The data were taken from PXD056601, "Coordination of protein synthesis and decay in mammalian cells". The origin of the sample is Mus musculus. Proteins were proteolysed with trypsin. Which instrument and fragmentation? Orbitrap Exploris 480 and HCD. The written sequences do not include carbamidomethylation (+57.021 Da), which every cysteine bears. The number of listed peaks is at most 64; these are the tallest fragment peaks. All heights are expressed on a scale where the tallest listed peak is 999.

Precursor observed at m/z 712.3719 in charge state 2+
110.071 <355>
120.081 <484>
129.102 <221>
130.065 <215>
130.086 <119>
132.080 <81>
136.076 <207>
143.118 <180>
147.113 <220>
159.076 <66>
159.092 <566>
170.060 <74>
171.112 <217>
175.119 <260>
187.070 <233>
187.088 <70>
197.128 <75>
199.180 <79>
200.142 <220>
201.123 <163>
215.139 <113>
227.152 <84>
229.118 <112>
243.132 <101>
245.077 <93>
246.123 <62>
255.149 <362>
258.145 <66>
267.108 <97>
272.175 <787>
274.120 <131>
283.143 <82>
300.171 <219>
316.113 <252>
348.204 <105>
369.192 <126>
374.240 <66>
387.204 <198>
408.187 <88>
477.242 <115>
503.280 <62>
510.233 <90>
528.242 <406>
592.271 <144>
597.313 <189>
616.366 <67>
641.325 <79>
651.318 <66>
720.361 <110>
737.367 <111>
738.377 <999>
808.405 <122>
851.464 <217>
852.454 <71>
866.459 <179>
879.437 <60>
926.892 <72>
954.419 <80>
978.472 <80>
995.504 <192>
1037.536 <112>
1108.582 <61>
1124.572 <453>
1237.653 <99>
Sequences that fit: {"WLSWLPLHEDK": "very high"}
Modifications: none
Chemical formula: C69H98N16O17
Error: -0.2 ppm
Backbone bonds with an ion: 8 of 10
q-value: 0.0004
Termini: one end was not made by the enzyme
Order not shown by the fragments: H8-D10
Matched peaks:
m/z 110.071: imm. H
m/z 129.102: y1-18
m/z 130.086: y1-17
m/z 147.113: y1
m/z 159.092: imm. W
m/z 201.123: int LS
m/z 245.077: int ED
m/z 246.123: int SW-28
m/z 267.108: int HE
m/z 272.175: a2
m/z 274.120: int SW
m/z 300.171: b2
m/z 348.204: int PLH
m/z 369.192: b3-18
m/z 387.204: b3
m/z 477.242: int PLHE
m/z 510.233: y4-18
m/z 528.242: y4
m/z 592.271: int PLHED
m/z 641.325: y5
m/z 720.361: y6-18
m/z 738.377: y6
m/z 851.464: y7
m/z 1037.536: y8
m/z 1124.572: y9
m/z 1237.653: y10